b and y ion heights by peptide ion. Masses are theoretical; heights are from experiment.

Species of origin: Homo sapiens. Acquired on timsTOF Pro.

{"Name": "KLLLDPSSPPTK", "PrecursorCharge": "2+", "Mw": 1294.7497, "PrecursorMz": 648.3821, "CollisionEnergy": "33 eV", "m_z": [242.186,345.213,355.270,442.266,468.354,529.298,583.381,616.330,713.383,828.410,854.498,941.494,951.551,1054.578,1149.651,1167.662], "ab": [466,619,517,1000,669,432,924,415,949,331,712,365,85,381,85,93], "ion": ["b2","y3","b3","y4","b4","y5","b5","y6","y7","y8","b8","y9","b9","y10","b11","y11"]}

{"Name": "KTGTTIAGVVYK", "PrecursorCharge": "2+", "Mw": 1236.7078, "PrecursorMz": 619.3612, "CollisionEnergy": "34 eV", "m_z": [565.334,602.351,636.372,730.409,928.546], "ab": [478,913,630,1000,870], "ion": ["y5","b6","y6","b8","b10"]}

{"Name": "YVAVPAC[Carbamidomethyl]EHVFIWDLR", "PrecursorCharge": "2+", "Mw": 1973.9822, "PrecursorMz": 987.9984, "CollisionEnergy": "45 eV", "m_z": [263.139,288.203,334.176,403.230,433.245,530.297,589.309,702.393,849.462,948.530,1085.589,1126.535,1374.662,1386.688,1445.699,1542.752], "ab": [325,354,1000,213,256,72,195,36,130,90,40,155,36,94,40,72], "ion": ["b2","y2","b3","y3","b4","b5","y4","y5","y6","y7","y8","b10","y10","b12","y11","y12"]}

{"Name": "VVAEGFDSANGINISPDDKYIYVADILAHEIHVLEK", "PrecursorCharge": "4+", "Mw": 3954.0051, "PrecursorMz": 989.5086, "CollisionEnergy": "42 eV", "m_z": [199.144,270.181,276.155,389.239,399.224,456.245,488.308,594.840,603.314,625.367,718.341,738.451,744.414,805.373,867.493,876.410,990.453,1004.552,1075.589,1135.115,1160.558,1185.068,1188.674,1241.155,1284.671,1341.213,1398.234,1586.890], "ab": [1000,570,270,110,610,500,420,440,550,490,240,450,200,380,290,360,530,370,300,340,100,220,370,540,370,500,110,470], "ion": ["b2","b3","y2","y3","b4","b5","y4","y10++","b6","y5","b7","y6","y13++","b8","y7","b9","b10","y8","y9","y19++","b12","b22++","y10","y21++","y22++","y23++","y24++","y14"]}

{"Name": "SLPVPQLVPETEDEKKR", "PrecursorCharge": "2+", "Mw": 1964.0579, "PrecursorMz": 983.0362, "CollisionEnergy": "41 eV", "m_z": [298.176,397.245,560.352,622.356,735.440,834.508,1131.564,1161.651,1230.632,1568.828], "ab": [471,736,598,264,253,483,1000,494,540,230], "ion": ["b3","b4","y4","b6","b7","b8","y9","b11","y10","y13"]}

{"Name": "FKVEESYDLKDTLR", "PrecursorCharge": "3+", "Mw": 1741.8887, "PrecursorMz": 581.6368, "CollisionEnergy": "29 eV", "m_z": [276.171,316.690,373.232,375.239,389.251,430.745,504.278,504.282,512.277,555.793,556.269,620.314,620.316,632.373,633.324,684.836,720.356,728.354,734.370,745.457,798.417,860.484,998.447,1023.547,1110.579,1239.622,1239.626,1368.664], "ab": [452,262,484,516,95,294,683,317,182,476,190,373,87,1000,246,595,389,246,833,421,254,175,182,405,79,79,294,79], "ion": ["b2","y5++","y6++","b3","y3","y7++","y4","b4","y8++","y9++","b9++","y10++","b10++","y5","b5","y11++","b6","b12++","y12++","y6","y13++","y7","b8","y8","y9","y10","b10","y11"]}